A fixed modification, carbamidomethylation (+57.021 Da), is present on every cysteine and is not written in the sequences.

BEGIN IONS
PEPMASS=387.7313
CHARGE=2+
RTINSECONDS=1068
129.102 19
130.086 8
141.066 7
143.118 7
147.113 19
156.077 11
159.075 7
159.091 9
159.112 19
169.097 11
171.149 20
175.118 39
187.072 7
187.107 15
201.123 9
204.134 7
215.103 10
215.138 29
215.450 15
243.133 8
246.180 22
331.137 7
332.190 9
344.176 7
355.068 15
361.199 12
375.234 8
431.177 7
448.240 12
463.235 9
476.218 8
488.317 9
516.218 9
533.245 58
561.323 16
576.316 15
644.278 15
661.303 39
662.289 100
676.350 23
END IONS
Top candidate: VVIMGAGK (prob. 98%)
Molecular formula: C34H63N9O9S | Theoretical neutral mass: 773.4469 Da | Precursor error: +1.4 ppm | Explained intensity: 18% | Bond coverage: 5 of 7 | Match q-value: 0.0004 | Protein: Neutral alpha-glucosidase AB (Ganab, Q8BHN3) | Neutral mass: 773.448 Da | Stretches of unproven order: G5-A6
Annotation: 129.102 -> y(1)-H2O | 130.086 -> y(1)-NH3 | 147.113 -> y(1) | 171.149 -> a(2) | 187.107 -> y(2)-NH3 | 204.134 -> y(2) | 332.190 -> y(4) | 463.235 -> y(5) | 576.316 -> y(6)

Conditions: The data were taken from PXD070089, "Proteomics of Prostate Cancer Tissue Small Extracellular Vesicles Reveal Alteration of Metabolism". Taxonomy: Mus musculus. Sample conditions: material: prostate tissue small extracellular vesicles; extract: ultracentrifugation with iodixanol density cushion. The peptides result from digestion with trypsin. Acquisition details: instrument Q Exactive HF, fragmentation HCD.